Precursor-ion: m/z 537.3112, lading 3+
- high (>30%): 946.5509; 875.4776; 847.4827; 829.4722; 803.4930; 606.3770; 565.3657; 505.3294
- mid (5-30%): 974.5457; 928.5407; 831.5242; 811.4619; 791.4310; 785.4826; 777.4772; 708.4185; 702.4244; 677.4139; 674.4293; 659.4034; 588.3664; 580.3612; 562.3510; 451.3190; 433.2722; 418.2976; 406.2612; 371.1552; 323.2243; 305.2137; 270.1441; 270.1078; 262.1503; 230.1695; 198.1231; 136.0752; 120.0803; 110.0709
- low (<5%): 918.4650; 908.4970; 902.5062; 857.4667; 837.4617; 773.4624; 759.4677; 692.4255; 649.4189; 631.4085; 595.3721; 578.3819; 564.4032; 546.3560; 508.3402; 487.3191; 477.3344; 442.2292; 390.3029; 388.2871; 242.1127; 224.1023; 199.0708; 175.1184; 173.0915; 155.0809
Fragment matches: 451.3190 [y1 +K(+304.21)]; 580.3612 [y2 +E]; 708.4185 [y3 +Q]; 837.4617 [y4 +E]; 908.4970 [y5 +A]; 418.2976 [b1 +(+304.21)-L]; 565.3657 [b2 +F]; 702.4244 [b3 +H]; 773.4624 [b4 +A]; 902.5062 [b5 +E]; 562.3510 [y2-18]; 390.3029 [a1]; 674.4293 [a3]; 110.0709 [immonium H]; 120.0803 [immonium F]; 305.2137 [whole tag]
Suggested sequence: (+304.21)-LFHAEQEK(+304.21) - 99%
Formula: C61[13C]14H118N14[15N]4O20; Error: -0.2 ppm; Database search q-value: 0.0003; Neutral mass: 1608.912 Da; Stretches of unproven order: none

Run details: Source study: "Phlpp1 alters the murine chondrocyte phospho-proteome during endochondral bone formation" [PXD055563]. Biological source: Mus musculus. Sample conditions: material: chondrocytes; extract: total protein (unenriched); fraction: 10. Protease for the digest: trypsin. Instrument used: Orbitrap Fusion Lumos.